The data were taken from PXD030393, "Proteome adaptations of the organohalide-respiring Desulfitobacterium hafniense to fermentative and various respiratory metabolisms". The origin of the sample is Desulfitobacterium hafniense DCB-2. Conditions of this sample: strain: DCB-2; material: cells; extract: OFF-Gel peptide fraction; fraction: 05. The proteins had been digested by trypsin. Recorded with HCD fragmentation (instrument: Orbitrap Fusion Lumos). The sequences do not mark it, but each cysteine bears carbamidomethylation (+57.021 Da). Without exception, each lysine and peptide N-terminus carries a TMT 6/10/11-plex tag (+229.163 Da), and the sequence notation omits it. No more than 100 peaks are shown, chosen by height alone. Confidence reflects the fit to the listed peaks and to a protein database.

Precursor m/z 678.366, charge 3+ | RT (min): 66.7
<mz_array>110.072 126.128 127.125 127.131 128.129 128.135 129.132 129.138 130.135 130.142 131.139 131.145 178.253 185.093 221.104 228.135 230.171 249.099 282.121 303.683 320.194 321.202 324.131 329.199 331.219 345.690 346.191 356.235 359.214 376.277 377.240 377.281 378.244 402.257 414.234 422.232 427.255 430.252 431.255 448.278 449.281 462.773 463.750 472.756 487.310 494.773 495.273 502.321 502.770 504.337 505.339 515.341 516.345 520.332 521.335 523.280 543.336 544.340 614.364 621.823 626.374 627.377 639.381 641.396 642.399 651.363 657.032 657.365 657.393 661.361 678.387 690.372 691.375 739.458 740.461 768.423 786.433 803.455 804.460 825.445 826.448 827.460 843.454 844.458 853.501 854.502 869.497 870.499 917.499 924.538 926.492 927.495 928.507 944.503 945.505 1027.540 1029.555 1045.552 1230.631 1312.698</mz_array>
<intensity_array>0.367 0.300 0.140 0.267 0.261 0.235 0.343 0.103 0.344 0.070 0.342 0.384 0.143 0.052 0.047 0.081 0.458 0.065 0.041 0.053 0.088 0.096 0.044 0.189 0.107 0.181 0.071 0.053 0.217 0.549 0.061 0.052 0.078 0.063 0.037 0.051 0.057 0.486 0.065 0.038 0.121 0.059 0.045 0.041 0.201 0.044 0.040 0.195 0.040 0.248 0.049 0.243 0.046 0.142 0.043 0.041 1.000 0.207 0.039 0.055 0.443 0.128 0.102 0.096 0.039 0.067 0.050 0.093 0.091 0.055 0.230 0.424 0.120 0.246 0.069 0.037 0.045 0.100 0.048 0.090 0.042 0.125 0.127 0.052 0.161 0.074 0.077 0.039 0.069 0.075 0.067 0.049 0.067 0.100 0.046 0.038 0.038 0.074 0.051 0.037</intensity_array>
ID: EAIM(ox)LNATTGEH(ox)QK
Probability correct: 75%
Next best: none
Assignments: 110.072 Imm-H, 126.128 tag reporter, 127.125 tag reporter, 127.131 tag reporter, 128.129 tag reporter, 128.135 tag reporter, 129.132 tag reporter, 129.138 tag reporter, 130.135 tag reporter, 130.142 tag reporter, 131.139 tag reporter, 131.145 tag reporter, 228.135 int. LN, 230.171 cleaved tag, 282.121 int. H(ox)Q, 329.199 y3++, 331.219 a1+, 359.214 b1+, 376.277 y1+, 377.281 y1+ 13C, 402.257 a2+, 422.232 y5++, 430.252 b2+, 431.255 b2+ 13C, 463.750 y6-H2O++, 472.756 y6++, 487.310 y2-NH3+, 504.337 y2+, 505.339 y2+ 13C, 515.341 a3+, 516.345 a3+ 13C, 523.280 y7++, 543.336 b3+, 544.340 b3+ 13C, 626.374 b4-CH4SO+, 627.377 b4-CH4SO+ 13C, 639.381 y3-H2O+, 657.032 prec-CH4SO+++, 657.365 prec-CH4SO+++ 13C, 657.393 y3+, 690.372 b4+, 691.375 b4+ 13C, 739.458 b5-CH4SO+, 740.461 b5-CH4SO+ 13C, 768.423 y4-H2O+, 786.433 y4+, 803.455 b5+, 804.460 b5+ 13C, 825.445 y5-H2O+, 826.448 y5-H2O+ 13C, 843.454 y5+, 844.458 y5+ 13C, 853.501 b6-CH4SO+, 854.502 b6-CH4SO+ 13C, 917.499 b6+, 924.538 b7-CH4SO+, 926.492 y6-H2O+, 927.495 y6-H2O+ 13C, 944.503 y6+, 945.505 y6+ 13C, 1027.540 y7-H2O+, 1045.552 y7+, 1230.631 y9+, 1312.698 b11-CH4SO+